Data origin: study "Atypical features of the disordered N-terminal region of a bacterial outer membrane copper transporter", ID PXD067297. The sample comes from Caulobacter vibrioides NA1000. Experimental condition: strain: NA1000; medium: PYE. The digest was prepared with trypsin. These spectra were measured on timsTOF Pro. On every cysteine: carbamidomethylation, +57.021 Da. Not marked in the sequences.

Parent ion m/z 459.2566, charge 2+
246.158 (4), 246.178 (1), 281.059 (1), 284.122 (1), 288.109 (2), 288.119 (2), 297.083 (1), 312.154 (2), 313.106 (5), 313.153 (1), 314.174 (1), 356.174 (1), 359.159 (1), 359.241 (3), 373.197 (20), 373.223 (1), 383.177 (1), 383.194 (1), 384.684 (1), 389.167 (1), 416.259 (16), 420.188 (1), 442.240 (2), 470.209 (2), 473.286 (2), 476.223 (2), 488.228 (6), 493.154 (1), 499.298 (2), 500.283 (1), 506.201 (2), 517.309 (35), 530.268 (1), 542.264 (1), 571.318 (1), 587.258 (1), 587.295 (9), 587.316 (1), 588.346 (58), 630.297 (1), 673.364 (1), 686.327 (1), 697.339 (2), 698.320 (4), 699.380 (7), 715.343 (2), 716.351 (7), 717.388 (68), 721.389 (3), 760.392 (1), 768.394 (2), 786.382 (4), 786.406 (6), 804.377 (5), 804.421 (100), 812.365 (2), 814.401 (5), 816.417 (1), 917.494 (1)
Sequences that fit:
#1 ISEATGLAR, very strong, 99%
Share of listed intensity explained: 73%; Cleavages seen: 7 of 8; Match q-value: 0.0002; From protein: Nitrogen assimilation regulatory protein ntrX (ntrX, A0A0H3C963); Location: 328-336; Taxon: Caulobacter vibrioides; Neutral mass: 916.499 Da; Order not fixed by the main ion series: A8-R9
Identified fragments: {"246.158": "y2", "288.119": "internal SEA", "312.154": "b3-H2O", "359.159": "internal EATG", "359.241": "y3", "383.194": "b4-H2O", "389.167": "internal SEAT", "416.259": "y4", "499.298": "y5-H2O", "500.283": "y5-NH3", "517.309": "y5", "571.318": "y6-NH3", "588.346": "y6", "699.380": "y7-H2O", "717.388": "y7", "786.406": "y8-H2O", "804.421": "y8"}